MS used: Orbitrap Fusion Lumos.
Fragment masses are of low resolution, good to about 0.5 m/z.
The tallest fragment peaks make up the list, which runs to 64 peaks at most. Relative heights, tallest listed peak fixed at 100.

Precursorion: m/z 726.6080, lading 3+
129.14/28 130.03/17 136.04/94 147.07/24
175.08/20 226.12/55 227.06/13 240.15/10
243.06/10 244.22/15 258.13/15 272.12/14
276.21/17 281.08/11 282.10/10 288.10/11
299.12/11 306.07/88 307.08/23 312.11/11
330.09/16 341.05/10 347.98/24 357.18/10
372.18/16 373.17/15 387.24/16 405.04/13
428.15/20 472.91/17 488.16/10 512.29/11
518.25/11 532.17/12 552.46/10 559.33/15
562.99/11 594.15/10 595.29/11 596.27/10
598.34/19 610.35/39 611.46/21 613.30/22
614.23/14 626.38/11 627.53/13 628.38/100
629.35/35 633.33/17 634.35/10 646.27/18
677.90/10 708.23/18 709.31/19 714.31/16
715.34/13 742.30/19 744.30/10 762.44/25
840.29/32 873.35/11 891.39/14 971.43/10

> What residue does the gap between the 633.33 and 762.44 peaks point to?
Observed 129.11, residue mass 129.04, matched to glutamate (E).

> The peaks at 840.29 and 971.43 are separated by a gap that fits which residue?
The two peaks differ by 131.14; this matches methionine (M), residue mass 131.04.

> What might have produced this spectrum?
KEGS[Phospho]NDEMSDNEEDLEEK
Assignment confidence: secure
Close rivals: n/a

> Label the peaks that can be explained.
y1 = 147.07; y2 = 276.21; y4 = 518.25; y5 = 633.33; y6 = 762.44; y7 = 891.39; b2 = 258.13; b7 = 840.29; b8 = 971.43; y1-H2O = 129.14; y3-H2O = 387.24; b2-H2O = 240.15; b6-H3PO4 = 613.30; b7-H3PO4 = 742.30; b8-H3PO4 = 873.35; b11-H3PO4(2+) or y10-H2O(2+) = 595.29

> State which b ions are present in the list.
b2, b7 and b8.